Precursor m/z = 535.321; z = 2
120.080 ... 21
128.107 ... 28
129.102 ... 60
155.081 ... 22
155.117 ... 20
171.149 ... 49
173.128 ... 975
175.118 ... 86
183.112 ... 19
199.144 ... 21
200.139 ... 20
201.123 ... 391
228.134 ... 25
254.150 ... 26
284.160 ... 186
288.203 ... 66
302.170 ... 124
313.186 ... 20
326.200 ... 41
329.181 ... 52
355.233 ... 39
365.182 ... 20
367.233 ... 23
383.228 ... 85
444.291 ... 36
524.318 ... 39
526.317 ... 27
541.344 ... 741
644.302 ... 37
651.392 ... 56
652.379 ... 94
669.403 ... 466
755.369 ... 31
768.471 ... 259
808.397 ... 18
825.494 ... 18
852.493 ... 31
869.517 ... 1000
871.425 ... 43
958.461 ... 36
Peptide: TVTVQPGVIR 0.99
Matched intensity: 90%
Backbone bonds with an ion: 7 of 9
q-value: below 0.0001
Protein's organism: Flavobacterium johnsoniae
Measured neutral mass: 1068.627 Da
Assigned peaks:
mz,ion
175.118,y1
288.203,y2
444.291,y4
541.344,y5
669.403,y6
768.471,y7
869.517,y8
201.123,b2
302.170,b3
524.318,y5-NH3
652.379,y6-NH3
852.493,y8-NH3
183.112,b2-H2O
284.160,b3-H2O
383.228,b4-H2O
173.128,a2
526.317,precursor-H2O++
155.081,internal PG
200.139,internal VQ-CO
228.134,internal VQ
254.150,internal PGV
329.181,internal TVQ
367.233,internal PGVI

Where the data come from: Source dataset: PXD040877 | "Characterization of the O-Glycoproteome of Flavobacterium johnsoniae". Biological source: Flavobacterium johnsoniae UW101. The sample: strain: UW101; extract: SDS-PAGE gel bands, trypsin digest. The proteins underwent trypsin digestion. Mass spectrometer: Orbitrap Fusion Lumos.